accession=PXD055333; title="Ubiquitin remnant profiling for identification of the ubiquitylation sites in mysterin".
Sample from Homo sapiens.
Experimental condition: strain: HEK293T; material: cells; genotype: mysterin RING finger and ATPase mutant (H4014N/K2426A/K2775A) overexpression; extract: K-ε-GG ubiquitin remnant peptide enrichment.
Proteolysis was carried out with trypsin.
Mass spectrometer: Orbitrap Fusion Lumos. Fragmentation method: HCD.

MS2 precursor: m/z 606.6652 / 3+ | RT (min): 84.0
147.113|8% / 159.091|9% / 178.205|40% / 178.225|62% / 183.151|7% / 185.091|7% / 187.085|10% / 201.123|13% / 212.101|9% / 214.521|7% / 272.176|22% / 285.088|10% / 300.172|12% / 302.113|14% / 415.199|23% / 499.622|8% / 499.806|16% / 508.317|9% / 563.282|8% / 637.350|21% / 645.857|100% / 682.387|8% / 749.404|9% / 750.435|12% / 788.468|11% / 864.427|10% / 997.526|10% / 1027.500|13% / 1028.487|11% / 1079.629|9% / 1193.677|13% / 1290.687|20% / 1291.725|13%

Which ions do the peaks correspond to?
| m/z | ion |
|---|---|
| 147.113 | y1 +K |
| 508.317 | y4 +LTF |
| 750.435 | y6 +EI |
| 1079.629 | y8 +SK(+114.04) |
| 1290.687 | y10 +PN |
| 645.857 | y10++ |
| 300.172 | b2 +LW |
| 415.199 | b3 +D |
| 637.350 | y10-NH3++ |
| 272.176 | a2 |
| 302.113 | int WD |
| 159.091 | Imm-W |

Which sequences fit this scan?
LWDIPNSK(+114.04)EILTFK - 0.98

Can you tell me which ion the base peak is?
It is y10++ at m/z 645.857: the last 10 residues (PNSKEILTFK), charge 2+.